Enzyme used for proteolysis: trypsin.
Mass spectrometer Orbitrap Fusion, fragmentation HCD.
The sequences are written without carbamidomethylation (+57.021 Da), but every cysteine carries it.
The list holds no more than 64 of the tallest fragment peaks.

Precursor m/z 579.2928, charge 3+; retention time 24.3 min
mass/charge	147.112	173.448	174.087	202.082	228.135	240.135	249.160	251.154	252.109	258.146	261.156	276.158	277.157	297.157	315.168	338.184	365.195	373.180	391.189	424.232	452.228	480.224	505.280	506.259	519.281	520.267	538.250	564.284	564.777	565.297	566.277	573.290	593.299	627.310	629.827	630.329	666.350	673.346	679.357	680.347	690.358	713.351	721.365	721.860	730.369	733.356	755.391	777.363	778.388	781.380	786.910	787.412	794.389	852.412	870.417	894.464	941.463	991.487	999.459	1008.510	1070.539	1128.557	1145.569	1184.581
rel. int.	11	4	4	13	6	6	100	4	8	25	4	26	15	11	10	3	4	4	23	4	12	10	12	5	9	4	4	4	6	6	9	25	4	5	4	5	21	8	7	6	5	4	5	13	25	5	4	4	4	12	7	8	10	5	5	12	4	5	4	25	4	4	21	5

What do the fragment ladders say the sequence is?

Precursor at m/z 579.2928 and 3+, hence neutral mass 1734.857 Da.

y ladder, read from the C-terminal end, beginning with water plus a proton (19.018):
y1 147.112: +128.094 = K
y2 276.158: +129.046 = E
y3 391.189: +115.031 = D
y4 519.281: +128.092 = K
y5 666.350: +147.069 = F
y6 781.380: +115.030 = D
y7 894.464: +113.084 = L/I
y8 1008.510: +114.046 = N
y9 1145.569: +137.059 = H
Beyond the last y ion, up to the whole peptide (MH+): 590.29 = residues left unassigned

The b series goes from the N-terminus, and its starting value is a proton (1.007):
b2 277.157: +276.150 = a gap that may be L/I + Y (this step gives no order)
b(n) 1070.539: +793.382 = residues left unassigned

Joining the ladders at b 277.157 and y 1145.569: 314.15 = a gap that may be Q + W (this step gives no order)

Result: {276.150}{314.15}HNLDFKDEK, incomplete where a mass is shown. L = Leu or Ile.

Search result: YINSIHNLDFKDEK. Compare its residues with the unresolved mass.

276.150 Da is YI, whose residues add up to 276.147.
314.15 Da is NSI, whose residues add up to 314.159.
Peptide mass: 1734.858 Da (calculated).

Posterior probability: 99%
Fragment annotation: 249.160 = a(2), 276.158 = y(2), 258.146 = y(2)-H2O, 573.290 = y(9)²⁺, 1008.510 = y(8), 730.369 = y(12)²⁺, 391.189 = y(3), 666.350 = y(5), 1145.569 = y(9), 277.157 = b(2), 202.082 = internal-NS, 721.860 = b(12)-H2O²⁺, 781.380 = y(6), 452.228 = internal-NSIH, 894.464 = y(7), 147.112 = y(1), 297.157 = internal-INS-H2O, 315.168 = internal-INS, 480.224 = internal-HNLD, 519.281 = y(4), 787.412 = y(13)²⁺ iso1, 673.346 = b(11)²⁺, 252.109 = internal-HN, 786.910 = y(13)²⁺, 228.135 = internal-IN, 564.777 = y(9)-NH3²⁺, 721.365 = y(12)-H2O²⁺, 991.487 = y(8)-NH3, 630.329 = y(10)²⁺ iso1, 564.284 = y(9)-H2O²⁺, 251.154 = internal-IH, 373.180 = y(3)-H2O, 778.388 = y(13)-NH3²⁺, 629.827 = y(10)²⁺, 174.087 = internal-NS-CO, 1070.539 = b(9), 365.195 = internal-IHN, 338.184 = internal-SIH